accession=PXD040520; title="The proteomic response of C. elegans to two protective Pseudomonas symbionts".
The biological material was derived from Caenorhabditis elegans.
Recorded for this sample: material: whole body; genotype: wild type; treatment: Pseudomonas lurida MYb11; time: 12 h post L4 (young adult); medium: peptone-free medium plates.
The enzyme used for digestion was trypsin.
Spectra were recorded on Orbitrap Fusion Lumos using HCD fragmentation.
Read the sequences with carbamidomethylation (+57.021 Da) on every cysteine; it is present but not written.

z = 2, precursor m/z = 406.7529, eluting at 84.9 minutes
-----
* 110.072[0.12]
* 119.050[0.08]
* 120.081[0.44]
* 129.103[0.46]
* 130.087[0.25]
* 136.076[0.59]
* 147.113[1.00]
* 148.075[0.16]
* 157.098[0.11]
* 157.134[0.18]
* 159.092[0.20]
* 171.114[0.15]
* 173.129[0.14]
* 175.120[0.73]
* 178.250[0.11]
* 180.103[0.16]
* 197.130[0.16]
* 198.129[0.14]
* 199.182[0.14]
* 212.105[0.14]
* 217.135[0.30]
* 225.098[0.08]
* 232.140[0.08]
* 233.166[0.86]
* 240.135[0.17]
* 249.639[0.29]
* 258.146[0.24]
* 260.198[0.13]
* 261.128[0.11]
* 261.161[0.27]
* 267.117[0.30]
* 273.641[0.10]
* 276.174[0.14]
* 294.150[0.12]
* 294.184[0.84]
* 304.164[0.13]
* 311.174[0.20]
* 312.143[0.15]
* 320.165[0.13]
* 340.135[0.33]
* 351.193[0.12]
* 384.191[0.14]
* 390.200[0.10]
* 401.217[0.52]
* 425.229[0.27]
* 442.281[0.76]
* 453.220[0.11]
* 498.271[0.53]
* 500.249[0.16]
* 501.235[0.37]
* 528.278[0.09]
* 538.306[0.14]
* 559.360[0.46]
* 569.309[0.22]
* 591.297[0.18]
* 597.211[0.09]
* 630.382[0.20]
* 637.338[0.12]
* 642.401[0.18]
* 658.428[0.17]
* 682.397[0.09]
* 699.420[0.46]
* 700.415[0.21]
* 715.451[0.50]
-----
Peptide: LGSLPGIR, probable, 95%
Calculated mass: 811.4916 Da
Matched intensity: 17%
Residues whose order the peaks leave open: P5-I7
Ion assignments:
442.28	y4
175.12	y1
699.42	y7
258.15	b3
642.40	y6
240.14	b3-H2O
171.11	b2
682.40	y7-NH3